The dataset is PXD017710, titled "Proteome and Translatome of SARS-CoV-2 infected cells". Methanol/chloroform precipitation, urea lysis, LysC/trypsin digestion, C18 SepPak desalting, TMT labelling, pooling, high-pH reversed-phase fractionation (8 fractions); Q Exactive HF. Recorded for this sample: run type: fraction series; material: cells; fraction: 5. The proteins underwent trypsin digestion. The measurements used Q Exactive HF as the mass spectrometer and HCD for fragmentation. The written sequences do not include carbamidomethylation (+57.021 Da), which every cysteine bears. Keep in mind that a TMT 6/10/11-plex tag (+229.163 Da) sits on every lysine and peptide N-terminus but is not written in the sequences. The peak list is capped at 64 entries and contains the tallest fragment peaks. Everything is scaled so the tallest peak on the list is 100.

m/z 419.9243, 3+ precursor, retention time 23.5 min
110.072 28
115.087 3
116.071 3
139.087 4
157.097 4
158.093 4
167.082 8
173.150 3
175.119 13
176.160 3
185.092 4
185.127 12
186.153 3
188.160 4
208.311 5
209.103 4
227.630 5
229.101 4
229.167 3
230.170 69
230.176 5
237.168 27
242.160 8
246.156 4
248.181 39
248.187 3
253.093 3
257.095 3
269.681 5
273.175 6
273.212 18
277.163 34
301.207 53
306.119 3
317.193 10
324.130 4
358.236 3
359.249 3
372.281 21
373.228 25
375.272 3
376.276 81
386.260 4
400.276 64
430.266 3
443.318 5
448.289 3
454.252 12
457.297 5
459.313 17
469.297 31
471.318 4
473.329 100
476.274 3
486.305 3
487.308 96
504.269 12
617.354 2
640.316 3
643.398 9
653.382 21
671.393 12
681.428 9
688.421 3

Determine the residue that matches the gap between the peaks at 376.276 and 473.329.
Gap of 97.053 observed, consistent with residue mass 97.053 for proline (P).

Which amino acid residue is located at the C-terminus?
Lysine, written K.

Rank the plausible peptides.
- AVSPSNPK: 0.99

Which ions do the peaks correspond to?
ion	m/z
y2	473.329
b3	487.308
y1	376.276
tag ion	230.170
b2	400.276
b1	301.207
b3-H2O	469.297
y2(2+)	237.168
b5-H2O	653.382
a2	372.281
a1	273.212
a3	459.313
b5	671.393
a5	643.398
internal SP-H2O	167.082
internal SP-CO	157.097
internal SP	185.092
y1-NH3	359.249

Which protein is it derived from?
Ensconsin (MAP7, Q14244), residues 313 to 320.

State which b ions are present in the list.
b1, b2, b3 and b5.